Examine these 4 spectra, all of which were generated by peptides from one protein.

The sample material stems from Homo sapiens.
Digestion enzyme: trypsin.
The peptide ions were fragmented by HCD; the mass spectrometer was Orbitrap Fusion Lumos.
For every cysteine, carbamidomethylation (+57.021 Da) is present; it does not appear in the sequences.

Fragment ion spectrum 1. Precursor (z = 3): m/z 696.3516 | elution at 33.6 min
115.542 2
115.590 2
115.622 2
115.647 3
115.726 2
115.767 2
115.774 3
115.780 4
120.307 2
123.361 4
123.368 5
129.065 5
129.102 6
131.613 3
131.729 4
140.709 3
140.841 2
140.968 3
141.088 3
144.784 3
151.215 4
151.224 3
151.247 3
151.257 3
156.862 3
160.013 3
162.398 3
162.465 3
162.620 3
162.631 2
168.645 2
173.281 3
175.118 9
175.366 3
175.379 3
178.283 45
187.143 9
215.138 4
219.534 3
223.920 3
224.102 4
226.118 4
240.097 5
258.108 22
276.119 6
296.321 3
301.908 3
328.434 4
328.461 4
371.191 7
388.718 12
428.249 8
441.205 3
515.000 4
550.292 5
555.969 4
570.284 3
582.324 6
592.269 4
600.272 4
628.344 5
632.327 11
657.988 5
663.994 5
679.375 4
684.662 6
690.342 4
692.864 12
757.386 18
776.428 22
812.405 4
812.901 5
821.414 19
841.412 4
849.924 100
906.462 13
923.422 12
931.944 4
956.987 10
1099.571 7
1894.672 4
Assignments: 428.249 [y4]; 582.324 [y6]; 679.375 [y7]; 776.428 [y8]; 388.718 [y8^2+]; 1099.571 [y11]; 550.292 [y11^2+]; 628.344 [y12^2+]; 692.864 [y13^2+]; 757.386 [y14^2+]; 821.414 [y15^2+]; 849.924 [y16^2+]; 906.462 [y17^2+]; 956.987 [y18^2+]; 276.119 [b3]; 129.102 [y1-H2O]; 812.405 [y15-H2O^2+]; 812.901 [y15-NH3^2+]; 841.412 [y16-NH3^2+]; 258.108 [b3-H2O]; 371.191 [b4-H2O]; 690.342 [prec-H2O^3+]; 187.143 [internal TL-CO]; 215.138 [internal TL]
Best hit: SSTLGQEERPPEPPPGPPSK
Confidence: secure, 99%

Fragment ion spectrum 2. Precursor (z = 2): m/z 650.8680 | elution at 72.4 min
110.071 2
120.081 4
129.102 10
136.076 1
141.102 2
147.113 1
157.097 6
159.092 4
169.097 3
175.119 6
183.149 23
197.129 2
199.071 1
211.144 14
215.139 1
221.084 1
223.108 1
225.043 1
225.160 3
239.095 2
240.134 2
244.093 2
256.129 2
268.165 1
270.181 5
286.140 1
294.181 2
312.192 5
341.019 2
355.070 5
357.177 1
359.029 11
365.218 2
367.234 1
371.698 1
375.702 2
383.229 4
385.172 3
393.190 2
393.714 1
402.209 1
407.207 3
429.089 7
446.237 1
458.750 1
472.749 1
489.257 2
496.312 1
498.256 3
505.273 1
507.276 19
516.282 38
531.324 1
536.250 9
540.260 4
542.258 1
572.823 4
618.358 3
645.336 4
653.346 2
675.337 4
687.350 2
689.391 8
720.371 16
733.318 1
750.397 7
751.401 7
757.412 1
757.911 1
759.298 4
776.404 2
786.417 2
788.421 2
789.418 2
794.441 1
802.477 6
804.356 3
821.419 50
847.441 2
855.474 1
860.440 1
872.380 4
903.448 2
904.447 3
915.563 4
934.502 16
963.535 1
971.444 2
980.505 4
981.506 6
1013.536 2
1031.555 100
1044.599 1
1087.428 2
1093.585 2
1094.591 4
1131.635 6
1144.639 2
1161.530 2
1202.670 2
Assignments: 175.119 [y1]; 407.207 [y3]; 536.250 [y4]; 720.371 [y6]; 821.419 [y7]; 934.502 [y8]; 1031.555 [y9]; 516.282 [y9^2+]; 1144.639 [y10]; 572.823 [y10^2+]; 157.097 [b2]; 270.181 [b3]; 367.234 [b4]; 402.209 [y7-H2O^2+]; 458.750 [y8-H2O^2+]; 1013.536 [y9-H2O]; 507.276 [y9-H2O^2+]; 129.102 [a2]; 183.149 [internal IP-CO]; 197.129 [internal LT-H2O]; 211.144 [internal IP]; 215.139 [internal LT]; 294.181 [internal PLT-H2O]; 312.192 [internal PLT]; 383.229 [internal PLTA]; 496.312 [internal PLTAI]
Best hit: GVIPLTAIEMTR
Confidence: secure, 99%

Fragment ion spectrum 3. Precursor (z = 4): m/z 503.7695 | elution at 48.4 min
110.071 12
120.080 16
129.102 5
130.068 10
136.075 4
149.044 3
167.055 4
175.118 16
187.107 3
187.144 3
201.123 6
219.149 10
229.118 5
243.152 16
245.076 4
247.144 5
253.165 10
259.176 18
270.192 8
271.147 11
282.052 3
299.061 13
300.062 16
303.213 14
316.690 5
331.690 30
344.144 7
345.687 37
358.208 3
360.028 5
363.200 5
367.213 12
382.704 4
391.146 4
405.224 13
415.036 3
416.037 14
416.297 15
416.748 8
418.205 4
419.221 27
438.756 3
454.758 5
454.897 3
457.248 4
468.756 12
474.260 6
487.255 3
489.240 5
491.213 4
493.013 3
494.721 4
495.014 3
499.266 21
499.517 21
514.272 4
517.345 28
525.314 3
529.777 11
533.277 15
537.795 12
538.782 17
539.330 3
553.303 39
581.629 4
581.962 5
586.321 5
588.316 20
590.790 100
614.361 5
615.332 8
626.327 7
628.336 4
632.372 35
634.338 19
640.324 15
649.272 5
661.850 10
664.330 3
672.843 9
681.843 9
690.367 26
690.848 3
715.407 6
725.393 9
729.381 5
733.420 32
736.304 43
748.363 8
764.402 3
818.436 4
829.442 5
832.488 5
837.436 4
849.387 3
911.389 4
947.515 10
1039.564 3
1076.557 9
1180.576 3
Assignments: 175.118 [y1]; 303.213 [y2]; 416.297 [y3]; 517.345 [y4]; 259.176 [y4^2+]; 632.372 [y5]; 316.690 [y5^2+]; 733.420 [y6]; 367.213 [y6^2+]; 832.488 [y7]; 416.748 [y7^2+]; 947.515 [y8]; 474.260 [y8^2+]; 1076.557 [y9]; 538.782 [y9^2+]; 588.316 [y10^2+]; 661.850 [y11^2+]; 487.255 [y12^3+]; 581.629 [y15^3+]; 270.192 [b2]; 553.303 [b5]; 690.367 [b6]; 345.687 [b6^2+]; 837.436 [b7]; 419.221 [b7^2+]; 468.756 [b8^2+]; 533.277 [b9^2+]; 1180.576 [b10]; 590.790 [b10^2+]; 640.324 [b11^2+]; 690.848 [b12^2+]; 748.363 [b13^2+]; 614.361 [y5-H2O]; 715.407 [y6-H2O]; 358.208 [y6-H2O^2+]; 529.777 [y9-H2O^2+]; 253.165 [b2-NH3]; 681.843 [b12-H2O^2+]; 525.314 [a5]; 499.266 [prec-H2O^4+]; 499.517 [prec-NH3^4+]; 201.123 [internal VT]; 219.149 [internal FV-CO]; 229.118 [internal VE]; 245.076 [internal ED]; 247.144 [internal FV]; 344.144 [internal VED]; 491.213 [internal FVED]; 110.071 [Imm-H]; 120.080 [Imm-F]; 581.962 [y15^3+ M+1]
Best hit: LRPGEHFVEDVTDTLKR
Confidence: secure, 99%

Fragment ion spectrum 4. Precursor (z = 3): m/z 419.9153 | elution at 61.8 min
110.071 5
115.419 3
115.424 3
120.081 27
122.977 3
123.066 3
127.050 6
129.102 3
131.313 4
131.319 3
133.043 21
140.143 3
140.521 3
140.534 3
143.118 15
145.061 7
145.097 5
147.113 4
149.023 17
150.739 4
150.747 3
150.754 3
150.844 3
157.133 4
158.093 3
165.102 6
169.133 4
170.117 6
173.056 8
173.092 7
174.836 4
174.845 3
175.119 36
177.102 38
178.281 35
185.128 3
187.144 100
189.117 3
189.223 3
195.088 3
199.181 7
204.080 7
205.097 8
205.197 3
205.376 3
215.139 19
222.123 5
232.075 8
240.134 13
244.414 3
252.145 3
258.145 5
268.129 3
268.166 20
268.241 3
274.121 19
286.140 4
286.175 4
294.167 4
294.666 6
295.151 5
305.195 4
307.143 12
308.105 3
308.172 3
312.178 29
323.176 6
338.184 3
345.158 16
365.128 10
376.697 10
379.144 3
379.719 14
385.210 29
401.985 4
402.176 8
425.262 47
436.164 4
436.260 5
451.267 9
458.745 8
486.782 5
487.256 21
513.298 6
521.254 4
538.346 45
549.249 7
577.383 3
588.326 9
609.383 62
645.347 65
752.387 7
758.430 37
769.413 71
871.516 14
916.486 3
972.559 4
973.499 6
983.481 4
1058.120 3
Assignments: 175.119 [y1]; 338.184 [y2]; 451.267 [y3]; 588.326 [y4]; 294.666 [y4^2+]; 645.347 [y5]; 323.176 [y5^2+]; 758.430 [y6]; 379.719 [y6^2+]; 871.516 [y7]; 436.260 [y7^2+]; 972.559 [y8]; 486.782 [y8^2+]; 215.139 [b2]; 286.175 [b3]; 158.093 [y1-NH3]; 513.298 [y9-H2O^2+]; 268.166 [b3-H2O]; 187.144 [a2]; 308.172 [internal IGH]; 110.071 [Imm-H]
Best hit: TLATLIGHLYR
Confidence: secure, 99%

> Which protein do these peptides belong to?
Arf-GAP with Rho-GAP domain, ANK repeat and PH domain-containing protein 3 (ARAP3, Q8WWN8).